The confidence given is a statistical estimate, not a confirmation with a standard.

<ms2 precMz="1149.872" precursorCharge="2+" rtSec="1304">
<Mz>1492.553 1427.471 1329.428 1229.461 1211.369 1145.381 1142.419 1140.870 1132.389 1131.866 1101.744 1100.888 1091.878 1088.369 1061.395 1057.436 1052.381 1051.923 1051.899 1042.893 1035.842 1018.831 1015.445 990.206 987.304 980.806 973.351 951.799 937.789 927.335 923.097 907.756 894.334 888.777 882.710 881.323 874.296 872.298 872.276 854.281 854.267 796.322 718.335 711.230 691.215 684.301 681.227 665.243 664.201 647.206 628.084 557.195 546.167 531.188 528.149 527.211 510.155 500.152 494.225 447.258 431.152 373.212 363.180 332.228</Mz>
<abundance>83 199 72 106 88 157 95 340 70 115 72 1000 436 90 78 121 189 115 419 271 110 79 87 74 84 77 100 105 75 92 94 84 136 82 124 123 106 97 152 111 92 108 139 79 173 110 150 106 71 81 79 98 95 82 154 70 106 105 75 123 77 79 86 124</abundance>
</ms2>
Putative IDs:
1. EGEDDYYTDGEES[+79.9663]S[+79.9663]DDGKK (confidence 90%)
2. EGEDDYYT[+79.9663]DGEESS[+79.9663]DDGKK (confidence 5%)
3. EGEDDYYT[+79.9663]DGEES[+79.9663]SDDGKK (confidence 5%)
Backbone bonds with an ion: 7 of 18 | Source protein: Cilia- and flagella-associated protein 97 (CFAP97, Q9P2B7) | Organism: Homo sapiens | Residues whose order the peaks leave open: E1-D5, E11-D15, G17-K19
Labelled peaks, assuming the first:
* 332.23 = y3
* 447.26 = y4
* 528.15 = b5-H2O
* 546.17 = b5
* 665.24 = y12-H3PO4^2+
* 691.22 = b6-H2O
* 854.28 = b7-H2O
* 872.30 = b7
* 927.34 = y8-H3PO4
* 973.35 = b8
* 1088.37 = b9
* 1100.89 = prec-H3PO4^2+
* 1140.87 = prec-H2O^2+
* 1145.38 = b10
* 1211.37 = y10
* 1427.47 = y12
* 1492.55 = y13-H3PO4

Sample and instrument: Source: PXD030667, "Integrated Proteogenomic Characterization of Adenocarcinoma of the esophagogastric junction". This sample is of Homo sapiens origin. Proteolytic enzyme: trypsin. The spectra were recorded on autoflex.